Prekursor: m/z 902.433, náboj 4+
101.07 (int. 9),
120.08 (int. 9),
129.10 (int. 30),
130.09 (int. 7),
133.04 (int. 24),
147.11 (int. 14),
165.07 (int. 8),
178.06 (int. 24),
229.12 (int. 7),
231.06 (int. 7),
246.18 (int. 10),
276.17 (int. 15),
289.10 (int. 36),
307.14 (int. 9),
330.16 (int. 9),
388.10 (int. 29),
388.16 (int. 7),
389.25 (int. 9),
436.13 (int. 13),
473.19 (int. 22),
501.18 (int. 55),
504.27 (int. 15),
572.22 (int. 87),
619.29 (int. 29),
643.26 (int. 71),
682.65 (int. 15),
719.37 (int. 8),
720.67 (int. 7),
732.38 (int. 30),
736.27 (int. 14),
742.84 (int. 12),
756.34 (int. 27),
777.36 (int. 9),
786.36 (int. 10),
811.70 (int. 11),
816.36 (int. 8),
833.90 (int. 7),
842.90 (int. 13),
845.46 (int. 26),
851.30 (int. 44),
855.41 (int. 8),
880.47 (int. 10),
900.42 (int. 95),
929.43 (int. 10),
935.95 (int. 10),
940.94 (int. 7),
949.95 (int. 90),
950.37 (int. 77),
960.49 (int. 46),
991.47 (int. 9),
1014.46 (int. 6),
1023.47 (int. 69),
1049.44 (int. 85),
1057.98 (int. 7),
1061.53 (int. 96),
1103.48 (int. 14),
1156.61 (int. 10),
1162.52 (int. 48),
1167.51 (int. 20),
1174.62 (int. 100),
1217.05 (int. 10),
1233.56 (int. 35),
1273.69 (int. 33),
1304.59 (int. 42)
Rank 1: FKITNDC[Carbamidomethyl]PEHLESIDVM[Oxidation]C[Carbamidomethyl]QVLTDLIDEEVK (99%)
Monoisotopic mass: 3605.6939 Da
Bond coverage: 20 of 29
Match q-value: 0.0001
Organism: Homo sapiens
Identified fragments: 147.11 is y1; 246.18 is y2; 504.27 is y4; 619.29 is y5; 732.38 is y6; 845.46 is y7; 960.49 is y8; 1061.53 is y9; 1174.62 is y10; 1273.69 is y11; 276.17 is b2; 389.25 is b3; 719.37 is b6; 742.84 is b12(2+); 786.36 is b13(2+); 842.90 is b14(2+); 900.42 is b15(2+); 949.95 is b16(2+); 1023.47 is b17(2+); 682.65 is b17(3+); 1103.48 is b18(2+); 1167.51 is b19(2+); 1217.05 is b20(2+); 811.70 is b20(3+); 129.10 is y1-18; 130.09 is y1-17; 1156.61 is y10-18; 777.36 is b13-18(2+); 833.90 is b14-18(2+); 940.94 is b16-18(2+); 1014.46 is b17-18(2+); 229.12 is internal ID; 289.10 is internal C[Carbamidomethyl]Q; 330.16 is internal LES; 388.16 is internal C[Carbamidomethyl]QV; 436.13 is internal M[Oxidation]C[Carbamidomethyl]Q; 473.19 is internal DEEV; 101.07 is imm Q; 120.08 is imm F; 133.04 is imm C(cam)

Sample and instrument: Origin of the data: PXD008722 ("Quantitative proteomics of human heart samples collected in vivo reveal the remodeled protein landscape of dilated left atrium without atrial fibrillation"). The specimen is from Homo sapiens. Conditions of this sample: material: right atrium biopsy; clinical group: mitral valve regurgitation; fraction: 10. For digestion, trypsin was used. Which instrument and fragmentation? Q Exactive and HCD.